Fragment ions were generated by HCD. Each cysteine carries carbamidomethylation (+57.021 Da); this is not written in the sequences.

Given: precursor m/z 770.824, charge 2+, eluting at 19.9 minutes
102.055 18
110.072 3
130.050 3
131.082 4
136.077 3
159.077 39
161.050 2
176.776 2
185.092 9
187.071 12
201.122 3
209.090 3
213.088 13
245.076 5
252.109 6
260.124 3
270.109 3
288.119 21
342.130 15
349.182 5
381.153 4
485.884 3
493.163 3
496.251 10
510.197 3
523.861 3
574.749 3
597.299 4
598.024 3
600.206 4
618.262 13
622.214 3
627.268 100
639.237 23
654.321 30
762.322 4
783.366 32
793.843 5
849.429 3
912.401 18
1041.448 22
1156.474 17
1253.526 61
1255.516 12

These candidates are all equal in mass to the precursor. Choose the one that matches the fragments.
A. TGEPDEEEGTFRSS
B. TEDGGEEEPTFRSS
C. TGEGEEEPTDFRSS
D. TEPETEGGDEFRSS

The answer is A.

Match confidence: very strong, 99%
Matched peaks:
Imm-E	102.055
a2	131.082
b2	159.077
int PD-CO	185.092
int GE	187.071
int PD	213.088
int DE	245.076
a3	260.124
b3-H2O	270.109
b3	288.119
int EPD	342.130
y3	349.182
y4	496.251
y5	597.299
y11-H2O++	618.262
y11++	627.268
y6	654.321
y7	783.366
y8	912.401
y9	1041.448
y10	1156.474
y11	1253.526